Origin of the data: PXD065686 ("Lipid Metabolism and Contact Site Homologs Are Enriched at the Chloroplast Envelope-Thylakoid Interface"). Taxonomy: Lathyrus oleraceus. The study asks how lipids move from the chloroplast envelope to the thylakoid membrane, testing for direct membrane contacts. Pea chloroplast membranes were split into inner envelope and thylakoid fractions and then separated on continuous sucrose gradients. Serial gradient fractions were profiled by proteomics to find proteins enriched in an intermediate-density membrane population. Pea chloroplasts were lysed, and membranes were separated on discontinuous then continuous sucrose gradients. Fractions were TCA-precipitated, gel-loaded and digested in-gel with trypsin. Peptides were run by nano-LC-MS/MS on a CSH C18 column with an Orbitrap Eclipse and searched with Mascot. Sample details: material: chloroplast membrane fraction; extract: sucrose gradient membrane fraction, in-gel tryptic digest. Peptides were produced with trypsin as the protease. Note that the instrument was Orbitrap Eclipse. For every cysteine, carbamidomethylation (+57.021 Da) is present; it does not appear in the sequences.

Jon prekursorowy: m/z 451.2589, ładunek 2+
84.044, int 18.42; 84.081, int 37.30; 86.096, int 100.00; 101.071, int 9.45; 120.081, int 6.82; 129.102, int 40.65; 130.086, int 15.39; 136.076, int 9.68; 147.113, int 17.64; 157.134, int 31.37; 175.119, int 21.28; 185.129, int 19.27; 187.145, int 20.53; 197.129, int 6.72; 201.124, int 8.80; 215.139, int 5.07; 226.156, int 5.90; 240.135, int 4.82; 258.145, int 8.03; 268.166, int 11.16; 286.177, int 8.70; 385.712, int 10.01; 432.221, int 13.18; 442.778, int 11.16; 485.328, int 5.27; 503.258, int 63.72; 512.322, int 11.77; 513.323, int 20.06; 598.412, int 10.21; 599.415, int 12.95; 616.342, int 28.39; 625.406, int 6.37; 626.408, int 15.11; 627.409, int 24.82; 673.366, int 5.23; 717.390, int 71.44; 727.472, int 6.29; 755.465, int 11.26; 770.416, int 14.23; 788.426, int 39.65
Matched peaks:
y1 +R 175.119
y3 +QE 432.221
y4 +A 503.258
y5 +L 616.342
y6 +T 717.390
y7 +A 788.426
b2 +IA 185.129
b3 +T 286.177
y7-H2O 770.416
y7-H2O^2 385.712
b3-H2O 268.166
a2 157.134
TL-CO internal 187.145
TL-H2O internal 197.129
TL internal 215.139
E-H2O immonium 84.044
L/I immonium 86.096
Q immonium 101.071
Assignment: IATLAQER
P(correct): 99%
Elemental formula: C38H68N12O13
Theoretical neutral mass: 900.5029 Da
Precursor error: +0.4 ppm
Explained intensity: 63%
Bond coverage: 6 of 7
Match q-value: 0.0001
Protein: Protein phosphatase (KIW84_024655, A0A9D5B9M5)
Precursor neutral mass: 900.503 Da
Stretches of unproven order: Q6-E7